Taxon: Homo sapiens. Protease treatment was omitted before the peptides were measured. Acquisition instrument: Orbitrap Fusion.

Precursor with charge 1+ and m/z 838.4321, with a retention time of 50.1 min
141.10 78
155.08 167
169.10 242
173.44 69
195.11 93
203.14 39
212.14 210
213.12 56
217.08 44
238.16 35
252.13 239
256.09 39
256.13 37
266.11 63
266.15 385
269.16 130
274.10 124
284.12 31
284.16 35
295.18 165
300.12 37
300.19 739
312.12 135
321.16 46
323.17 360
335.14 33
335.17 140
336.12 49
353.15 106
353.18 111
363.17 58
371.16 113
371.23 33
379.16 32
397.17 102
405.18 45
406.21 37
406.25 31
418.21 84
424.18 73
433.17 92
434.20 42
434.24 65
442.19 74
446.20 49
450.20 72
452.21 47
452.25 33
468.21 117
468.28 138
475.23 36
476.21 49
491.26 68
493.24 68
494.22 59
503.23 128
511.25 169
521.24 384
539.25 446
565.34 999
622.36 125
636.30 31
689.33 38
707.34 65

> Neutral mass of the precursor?
The neutral mass is 837.425 Da, from (m/z − 1.00728) × 1.

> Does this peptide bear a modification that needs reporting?
No modification to report.

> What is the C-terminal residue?
Leucine or isoleucine (L/I)

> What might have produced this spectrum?
SEGPPAPAL
Assignment confidence: secure, 99%
Could also be: none close

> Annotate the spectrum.
155.08 (int. GP), 169.10 (int. PA), 195.11 (int. PP), 203.14 (y2), 217.08 (b2), 252.13 (int. GPP), 266.11 (int. EGP-H2O), 266.15 (int. PPA), 274.10 (b3), 284.12 (int. EGP), 300.19 (y3), 323.17 (int. GPPA), 353.15 (b4-H2O), 371.16 (b4), 371.23 (y4), 434.24 (int. PPAPA), 450.20 (b5-H2O), 468.21 (b5), 468.28 (y5), 511.25 (a6), 521.24 (b6-H2O), 539.25 (b6), 565.34 (y6), 622.36 (y7), 636.30 (b7), 689.33 (b8-H2O), 707.34 (b8)

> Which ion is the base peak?
m/z 565.34 is assigned as y6, that is, the last 6 residues (PPAPAL), charge 1+.

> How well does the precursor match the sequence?
We calculate m/z 838.4305, so the error is +1.9 ppm.